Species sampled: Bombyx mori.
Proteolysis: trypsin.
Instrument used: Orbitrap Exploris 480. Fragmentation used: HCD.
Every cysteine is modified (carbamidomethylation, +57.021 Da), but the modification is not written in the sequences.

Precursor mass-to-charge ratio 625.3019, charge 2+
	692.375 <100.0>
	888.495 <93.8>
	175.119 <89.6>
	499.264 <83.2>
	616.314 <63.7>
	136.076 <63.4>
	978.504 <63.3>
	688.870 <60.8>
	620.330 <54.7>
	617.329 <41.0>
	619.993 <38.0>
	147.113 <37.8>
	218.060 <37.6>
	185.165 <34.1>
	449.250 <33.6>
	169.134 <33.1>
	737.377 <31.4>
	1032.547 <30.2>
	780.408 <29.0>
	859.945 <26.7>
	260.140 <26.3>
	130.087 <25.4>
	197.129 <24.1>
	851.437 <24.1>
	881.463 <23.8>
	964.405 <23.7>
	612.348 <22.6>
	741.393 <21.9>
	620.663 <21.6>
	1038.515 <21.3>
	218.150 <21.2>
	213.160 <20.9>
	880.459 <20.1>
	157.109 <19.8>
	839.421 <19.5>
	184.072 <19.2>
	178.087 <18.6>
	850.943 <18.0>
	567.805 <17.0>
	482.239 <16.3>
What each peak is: y6 = 692.375; y8 = 888.495; y1 = 175.119; imm. Y = 136.076; b2 = 218.060; y10 = 1032.547; y1-H2O = 157.109
Top candidate: GCGSPVPGVYTR
Reliability: strong
Other contenders: n/a
Elemental formula: C53H84N16O17S
Calculated mass: 1248.5921 Da
Precursor error: -2.3 ppm
Explained intensity: 30%
Taxon: Bombyx mori
Precursor neutral mass: 1248.589 Da
Order not fixed by the main ion series: G1-C2, G3-S4, P5-V6, P7-T11
Probably co-isolated: RNLDIERPTYTNLNR (3+, m/z 625.67): b4 = 499.264; b5 = 612.348; b6 = 741.393; y8 = 978.504